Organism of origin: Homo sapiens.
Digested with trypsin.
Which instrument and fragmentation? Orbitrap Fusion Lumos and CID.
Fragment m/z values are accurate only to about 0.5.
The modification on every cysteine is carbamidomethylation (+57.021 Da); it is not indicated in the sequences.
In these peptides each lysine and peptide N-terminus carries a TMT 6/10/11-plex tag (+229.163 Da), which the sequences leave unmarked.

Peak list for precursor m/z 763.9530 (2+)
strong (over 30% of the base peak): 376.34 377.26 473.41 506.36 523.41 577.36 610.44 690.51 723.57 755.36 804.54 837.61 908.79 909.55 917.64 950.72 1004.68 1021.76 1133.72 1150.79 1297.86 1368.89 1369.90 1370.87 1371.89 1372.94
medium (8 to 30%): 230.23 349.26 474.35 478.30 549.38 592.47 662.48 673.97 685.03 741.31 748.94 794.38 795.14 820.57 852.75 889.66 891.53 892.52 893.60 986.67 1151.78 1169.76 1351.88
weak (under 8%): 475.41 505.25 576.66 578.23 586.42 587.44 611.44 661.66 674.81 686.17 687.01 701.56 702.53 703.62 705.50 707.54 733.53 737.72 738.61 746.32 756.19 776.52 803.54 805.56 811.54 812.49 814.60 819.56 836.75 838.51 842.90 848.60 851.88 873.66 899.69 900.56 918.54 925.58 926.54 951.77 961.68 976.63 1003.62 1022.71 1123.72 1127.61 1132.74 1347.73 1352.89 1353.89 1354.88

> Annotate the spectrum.
376.34: y1, 523.41: y2, 610.44: y3, 723.57: y4, 837.61: y5, 950.72: y6, 1021.76: y7, 1150.79: y8, 506.36: b2, 577.36: b3, 690.51: b4, 804.54: b5, 917.64: b6, 1004.68: b7, 1151.78: b8, 592.47: y3-H2O, 705.50: y4-H2O, 819.56: y5-H2O, 820.57: y5-NH3, 1003.62: y7-H2O, 1132.74: y8-H2O, 899.69: b6-H2O, 900.56: b6-NH3, 986.67: b7-H2O, 349.26: a1, 478.30: a2, 549.38: a3, 662.48: a4, 776.52: a5, 889.66: a6, 976.63: a7, 1123.72: a8, 1133.72: b8-H2O or y8-NH3, 755.36: precursor-H2O^2+, 578.23: b3 M+1, 611.44: y3 M+1, 805.56: b5 M+1, 838.51: y5 M+1, 918.54: b6 M+1, 951.77: y6 M+1, 1022.71: y7 M+1

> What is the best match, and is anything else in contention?
FEALNLSFK (confidence 99%)

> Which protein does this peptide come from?
POU domain, class 2, transcription factor 1 (POU2F1, P14859), residues 329 to 337; it is shared, with other genes numbering 2.